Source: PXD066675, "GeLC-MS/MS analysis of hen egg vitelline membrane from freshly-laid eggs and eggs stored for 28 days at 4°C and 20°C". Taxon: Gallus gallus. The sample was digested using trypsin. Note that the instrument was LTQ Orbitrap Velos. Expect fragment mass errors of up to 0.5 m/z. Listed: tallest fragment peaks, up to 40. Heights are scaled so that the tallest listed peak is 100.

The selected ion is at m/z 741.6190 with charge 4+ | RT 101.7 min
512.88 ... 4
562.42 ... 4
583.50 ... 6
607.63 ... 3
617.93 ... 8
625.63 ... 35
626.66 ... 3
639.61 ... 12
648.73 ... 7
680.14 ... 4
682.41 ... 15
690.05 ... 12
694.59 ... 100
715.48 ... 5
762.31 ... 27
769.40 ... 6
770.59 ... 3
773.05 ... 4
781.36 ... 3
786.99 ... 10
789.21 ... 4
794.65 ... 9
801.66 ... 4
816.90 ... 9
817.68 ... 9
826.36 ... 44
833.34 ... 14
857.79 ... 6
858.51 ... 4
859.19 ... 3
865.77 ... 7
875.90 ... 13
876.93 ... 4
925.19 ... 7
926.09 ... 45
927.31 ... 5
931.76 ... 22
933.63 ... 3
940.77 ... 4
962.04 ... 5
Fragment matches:
- 583.50: y(5)
- 625.63: y(11)++
- 682.41: y(6)
- 762.31: y(13)++
- 816.90: y(14)-H2O++
- 826.36: y(14)++
- 875.90: y(15)++
- 926.09: y(16)++
Suggested sequence: ATPC(+71.04)YYGNTATVQC(+57.02)LPEGHFVLVVPR, 0.35; other, 0.65